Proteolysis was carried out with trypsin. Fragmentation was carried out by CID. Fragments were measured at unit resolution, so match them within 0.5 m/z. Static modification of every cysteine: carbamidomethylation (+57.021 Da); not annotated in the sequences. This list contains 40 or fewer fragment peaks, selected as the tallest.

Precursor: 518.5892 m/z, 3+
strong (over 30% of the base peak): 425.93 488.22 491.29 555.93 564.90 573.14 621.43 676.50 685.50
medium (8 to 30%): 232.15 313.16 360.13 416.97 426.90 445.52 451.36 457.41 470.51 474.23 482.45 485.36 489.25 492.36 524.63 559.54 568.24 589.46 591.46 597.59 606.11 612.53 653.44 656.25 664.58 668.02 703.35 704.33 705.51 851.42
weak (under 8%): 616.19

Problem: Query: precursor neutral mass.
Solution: 1552.746 Da, the result of (m/z minus 1.00728) times 3.

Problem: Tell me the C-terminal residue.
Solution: Arginine (R)

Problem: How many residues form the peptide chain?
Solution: A total of 13 residues.

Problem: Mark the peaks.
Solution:
  232.15 y(2) +GR
  360.13 y(3) +Q
  488.22 y(4) +Q
  616.19 y(5) +Q
  703.35 y(6) +S
  425.93 y(7)++ +M(+15.99)
  491.29 y(8)++ +M
  564.90 y(9)++ +F
  621.43 y(10)++ +L
  685.50 y(11)++ +Q
  313.16 b(3) +LAQ
  573.14 b(5) +LF
  704.33 b(6) +M
  851.42 b(7) +M(+15.99)
  489.25 y(4) isotope
  705.51 b(6) isotope

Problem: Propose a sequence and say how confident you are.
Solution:
1) LAQLFMM(+15.99)SQQQGR, probability 95%
2) LAQLFM(+15.99)MSQQQGR, probability 5%
Positional isomers that this scan does not fully resolve.

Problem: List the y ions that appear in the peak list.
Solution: y2, y3, y4, y5, y6, y7, y8, y9, y10 and y11.

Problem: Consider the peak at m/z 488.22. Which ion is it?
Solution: What appears at m/z 488.22 is y(4), namely the last 4 residues (QQGR), charge 1+.